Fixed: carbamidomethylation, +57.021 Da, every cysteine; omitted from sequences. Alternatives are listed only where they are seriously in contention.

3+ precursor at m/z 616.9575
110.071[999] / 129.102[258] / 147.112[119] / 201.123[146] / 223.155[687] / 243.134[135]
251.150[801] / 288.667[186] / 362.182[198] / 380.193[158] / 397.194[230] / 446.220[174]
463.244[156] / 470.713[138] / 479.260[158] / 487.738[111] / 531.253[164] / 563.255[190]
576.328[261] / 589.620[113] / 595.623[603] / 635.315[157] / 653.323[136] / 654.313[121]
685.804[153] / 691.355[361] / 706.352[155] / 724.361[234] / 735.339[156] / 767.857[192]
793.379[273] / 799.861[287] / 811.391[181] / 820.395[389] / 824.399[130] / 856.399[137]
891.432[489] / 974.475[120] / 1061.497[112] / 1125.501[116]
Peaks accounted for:
m/z 110.07: imm. H
m/z 129.10: y1-H2O
m/z 147.11: y1
m/z 223.16: a2
m/z 243.13: int(LE)
m/z 251.15: b2
m/z 288.67: y4^2+
m/z 362.18: b3-H2O
m/z 380.19: b3
m/z 397.19: b8-H2O^2+
m/z 446.22: y7^2+
m/z 463.24: y3
m/z 470.71: b9-H2O^2+
m/z 479.26: b4
m/z 531.25: y9-CH4SO^2+
m/z 563.26: y9^2+
m/z 576.33: y4
m/z 595.62: precursor-CH4SO^3+
m/z 635.32: b6-H2O
m/z 653.32: b6
m/z 685.80: y12^2+
m/z 691.36: y5
m/z 706.35: b7-H2O
m/z 724.36: b7
m/z 735.34: y13^2+
m/z 767.86: y14-CH4SO^2+
m/z 793.38: b8-H2O
m/z 799.86: y14^2+
m/z 811.39: b8
m/z 820.40: y6
m/z 824.40: y15-CH4SO^2+
m/z 856.40: y15^2+
m/z 891.43: y7
m/z 974.48: y8-CH4SO
m/z 1061.50: y9-CH4SO
m/z 1125.50: y9
Proposed peptides:
  HLEVSSASM[Oxidation]AEDLCRK [0.99]
Chemical formula: C74H125N23O28S2; Precursor mass error: +0.0 ppm; Matched intensity: 95%; Bond coverage: 13 of 15; Species: Homo sapiens; Neutral mass: 1847.851 Da; Order taken from the database: C14-R15

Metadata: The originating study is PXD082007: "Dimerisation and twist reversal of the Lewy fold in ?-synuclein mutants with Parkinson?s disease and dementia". The sample comes from Homo sapiens. The sample: material: brain; extract: sarkosyl-insoluble fraction; clinical group: Parkinson's disease; method: label-free LC-MS/MS, Q Exactive Plus. Digestion: trypsin. These are HCD spectra.